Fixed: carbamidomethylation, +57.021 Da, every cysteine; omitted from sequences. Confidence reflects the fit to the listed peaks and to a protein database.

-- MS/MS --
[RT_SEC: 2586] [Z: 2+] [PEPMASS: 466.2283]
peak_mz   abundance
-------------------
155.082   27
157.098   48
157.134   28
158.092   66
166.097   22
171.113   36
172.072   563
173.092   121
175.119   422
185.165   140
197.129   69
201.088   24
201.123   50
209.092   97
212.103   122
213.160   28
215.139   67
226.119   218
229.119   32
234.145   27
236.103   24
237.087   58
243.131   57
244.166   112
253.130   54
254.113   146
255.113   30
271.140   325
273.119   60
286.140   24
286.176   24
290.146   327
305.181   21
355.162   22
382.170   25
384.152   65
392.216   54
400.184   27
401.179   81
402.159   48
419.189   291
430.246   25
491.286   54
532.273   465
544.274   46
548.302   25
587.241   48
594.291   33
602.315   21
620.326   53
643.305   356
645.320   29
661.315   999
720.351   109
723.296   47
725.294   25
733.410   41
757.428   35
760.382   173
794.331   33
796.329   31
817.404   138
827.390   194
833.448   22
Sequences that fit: {"NGVEIEDR": "99%"}
Formula: C37H62N12O16
Monoisotopic mass: 930.4407 Da
Share of listed intensity explained: 67%
Species: Ruegeria pomeroyi
Order not fixed by the main ion series: none
Ion assignments: y1 = 175.12; y2 = 290.15; y3 = 419.19; y4 = 532.27; y5 = 661.32; y6 = 760.38; y7 = 817.40; b2 = 172.07; b3 = 271.14; b4 = 400.18; y1-NH3 = 158.09; y2-NH3 = 273.12; y3-H2O = 401.18; y3-NH3 = 402.16; y5-H2O = 643.31; b3-H2O = 253.13; b3-NH3 = 254.11; b4-H2O = 382.17; internal GV = 157.10; internal VE-CO = 201.12; internal VE = 229.12; internal GVE = 286.14

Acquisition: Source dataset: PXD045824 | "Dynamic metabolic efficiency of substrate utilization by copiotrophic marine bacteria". The study covers Alteromonas macleodii and Ruegeria pomeroyi DSS-3. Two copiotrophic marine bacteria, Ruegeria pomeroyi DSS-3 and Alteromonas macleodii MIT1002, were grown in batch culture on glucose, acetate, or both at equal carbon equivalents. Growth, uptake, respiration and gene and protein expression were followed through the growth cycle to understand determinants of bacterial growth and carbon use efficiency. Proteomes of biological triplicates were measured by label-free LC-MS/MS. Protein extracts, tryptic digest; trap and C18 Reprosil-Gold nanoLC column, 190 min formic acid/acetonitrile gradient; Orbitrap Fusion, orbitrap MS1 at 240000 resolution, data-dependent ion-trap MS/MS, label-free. Sample conditions: strain: DSS-3; material: cells; medium: acetate. Enzyme used for proteolysis: trypsin. Measured on Orbitrap Fusion.